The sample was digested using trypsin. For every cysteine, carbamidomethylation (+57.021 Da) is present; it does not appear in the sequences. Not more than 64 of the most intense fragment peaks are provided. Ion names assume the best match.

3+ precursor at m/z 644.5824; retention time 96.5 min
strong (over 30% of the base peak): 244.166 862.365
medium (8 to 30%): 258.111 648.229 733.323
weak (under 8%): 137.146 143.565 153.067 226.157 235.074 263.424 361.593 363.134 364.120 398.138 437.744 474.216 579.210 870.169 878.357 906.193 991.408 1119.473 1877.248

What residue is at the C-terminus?
That is lysine (K).

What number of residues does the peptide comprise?
The peptide has 16 residues.

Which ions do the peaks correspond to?
244.17 is y2 | 474.22 is y4 | 733.32 is y6 | 862.37 is y7 | 991.41 is y8 | 1119.47 is y9 | 235.07 is b2 | 364.12 is b3 | 579.21 is b5 | 226.16 is y2-H2O | 648.23 is b6-H2O | 258.11 is QE internal | 363.13 is QSM[Oxidation] internal

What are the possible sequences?
M[Oxidation]SESQSM[Oxidation]QEEMQDDPK (almost certain)

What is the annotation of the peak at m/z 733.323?
The peak at m/z 733.323 is assigned to y6, which represents the last 6 residues (MQDDPK), charge 1+.

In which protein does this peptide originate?
DUF417 domain-containing protein (F7209_03585, A0ABD6HTA9, Helicobacter pylori), residues 72 to 87; it is shared, with other genes numbering 19.

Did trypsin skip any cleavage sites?
Missed sites: 0.